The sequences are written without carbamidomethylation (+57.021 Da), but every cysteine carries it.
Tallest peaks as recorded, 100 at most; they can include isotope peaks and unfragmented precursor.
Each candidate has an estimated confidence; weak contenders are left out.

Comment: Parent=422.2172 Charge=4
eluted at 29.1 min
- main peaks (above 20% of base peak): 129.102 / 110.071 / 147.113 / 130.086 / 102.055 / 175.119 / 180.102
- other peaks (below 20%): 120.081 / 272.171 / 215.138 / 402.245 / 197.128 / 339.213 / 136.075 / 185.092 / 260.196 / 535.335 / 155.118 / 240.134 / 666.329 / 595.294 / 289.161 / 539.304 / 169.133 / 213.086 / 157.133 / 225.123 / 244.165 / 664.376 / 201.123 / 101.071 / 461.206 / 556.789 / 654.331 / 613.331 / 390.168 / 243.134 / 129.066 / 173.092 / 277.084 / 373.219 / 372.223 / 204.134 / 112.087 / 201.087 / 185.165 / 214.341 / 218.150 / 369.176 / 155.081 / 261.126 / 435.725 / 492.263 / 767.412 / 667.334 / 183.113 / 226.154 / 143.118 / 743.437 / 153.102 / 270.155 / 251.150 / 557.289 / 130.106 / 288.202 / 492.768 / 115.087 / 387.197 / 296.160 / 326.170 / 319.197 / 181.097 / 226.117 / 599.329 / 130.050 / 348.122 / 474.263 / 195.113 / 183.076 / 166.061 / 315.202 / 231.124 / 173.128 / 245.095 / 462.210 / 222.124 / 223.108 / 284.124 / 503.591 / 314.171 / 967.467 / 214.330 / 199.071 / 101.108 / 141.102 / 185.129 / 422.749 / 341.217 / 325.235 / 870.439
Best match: IM(ox)EAIELHREETAK - near certain
Share of listed intensity explained: 42% | Backbone bonds with an ion: 9 of 13 | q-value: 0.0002 | Taxon: Mus musculus | Residues whose order the peaks leave open: I1-M2, H8-E11
Labelled peaks:
y1 147.11
y2 218.15
y3 319.20
y7 870.44
y7(2+) 435.73
y8(2+) 492.26
y9(2+) 556.79
y10(2+) 613.33
b2 261.13
b3 390.17
b4 461.21
y1-18 129.10
y1-17 130.09
y2-17 201.12
b2-64 197.13
b3-64 326.17
int EAI-18 296.16
int EAI 314.17
int M(ox)EA 348.12
imm K 101.11
imm E 102.06
imm H 110.07
imm R-17 112.09
y1-18 M+1 130.11
b4 M+1 462.21
y8(2+) M+1 492.77
y9(2+) M+1 557.29
Looks chimeric with: EKEILDHLNR, charge 3, m/z 422.90; its peaks: y1 175.12, y2 289.16, y3 402.25, y4 539.30, y5 654.33, y6 767.41

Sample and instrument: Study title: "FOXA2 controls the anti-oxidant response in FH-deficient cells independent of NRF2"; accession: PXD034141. Derived from Mus musculus. Recorded for this sample: strain: Fh1-/- clone 1 cell line; material: cells; genotype: Fh1 knockout; time: 48 hours culture; extract: RIME immunoprecipitation, on-bead tryptic digest. enzyme=trypsin. For these measurements the instrument was Q Exactive HF and fragmentation was done by HCD.